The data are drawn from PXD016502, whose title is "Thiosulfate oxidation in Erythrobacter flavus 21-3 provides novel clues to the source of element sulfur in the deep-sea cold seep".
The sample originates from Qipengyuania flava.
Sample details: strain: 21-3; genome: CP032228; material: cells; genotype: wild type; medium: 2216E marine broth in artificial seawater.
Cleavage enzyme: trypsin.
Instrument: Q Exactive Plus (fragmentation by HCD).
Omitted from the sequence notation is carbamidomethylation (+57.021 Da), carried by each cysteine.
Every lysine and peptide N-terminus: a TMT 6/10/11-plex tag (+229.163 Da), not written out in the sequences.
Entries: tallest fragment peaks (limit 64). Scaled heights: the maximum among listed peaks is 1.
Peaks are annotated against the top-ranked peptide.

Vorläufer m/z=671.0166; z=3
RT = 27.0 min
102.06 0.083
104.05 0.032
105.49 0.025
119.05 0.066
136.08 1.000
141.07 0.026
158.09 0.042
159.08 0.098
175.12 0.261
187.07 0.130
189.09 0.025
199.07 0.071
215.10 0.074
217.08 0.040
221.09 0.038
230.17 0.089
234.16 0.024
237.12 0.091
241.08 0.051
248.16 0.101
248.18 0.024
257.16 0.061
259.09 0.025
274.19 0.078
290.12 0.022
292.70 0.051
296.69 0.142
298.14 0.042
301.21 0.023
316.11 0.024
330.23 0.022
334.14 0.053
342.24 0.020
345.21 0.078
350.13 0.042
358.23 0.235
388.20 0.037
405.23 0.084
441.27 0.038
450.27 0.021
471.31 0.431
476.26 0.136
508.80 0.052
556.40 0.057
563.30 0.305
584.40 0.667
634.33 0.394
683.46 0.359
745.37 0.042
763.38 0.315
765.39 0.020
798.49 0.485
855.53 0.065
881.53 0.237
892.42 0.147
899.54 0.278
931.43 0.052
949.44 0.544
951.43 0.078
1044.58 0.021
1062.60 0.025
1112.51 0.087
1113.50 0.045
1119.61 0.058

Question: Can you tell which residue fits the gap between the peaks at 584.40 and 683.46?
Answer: The gap amounts to 99.06; the matching residue is valine (V) at residue mass 99.07.

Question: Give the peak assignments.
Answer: imm(E) = 102.06 | imm(M) = 104.05 | imm(Y) = 136.08 | int AS-H2O = 141.07 | y1-NH3 = 158.09 | int AS = 159.08 | y1 = 175.12 | int GE = 187.07 | int DT-CO = 189.09 | int DT-H2O = 199.07 | int VD = 215.10 | int DT = 217.08 | int YG = 221.09 | tag ion = 230.17 | int EE-H2O = 241.08 | y2-NH3 = 257.16 | int EE = 259.09 | y2 = 274.19 | int SAM = 290.12 | int GEE = 316.11 | a1 = 330.23 | int YGE = 350.13 | b1 = 358.23 | y3-NH3 = 388.20 | y3 = 405.23 | b2 = 471.31 | y4 = 476.26 | a3 = 556.40 | y5 = 563.30 | b3 = 584.40 | y6 = 634.33 | b4 = 683.46 | y7-H2O = 745.37 | y7 = 763.38 | b5 = 798.49 | b6-H2O = 881.53 | y8 = 892.42 | b6 = 899.54 | y9-H2O = 931.43 | y9 = 949.44 | b7 = 1062.60 | y10 = 1112.51 | b8 = 1119.61

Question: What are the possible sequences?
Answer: QLLVDTYGEEASAMVR
Chance of being right: 0.99

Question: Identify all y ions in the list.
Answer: y1, y2, y3, y4, y5, y6, y7, y8, y9 and y10.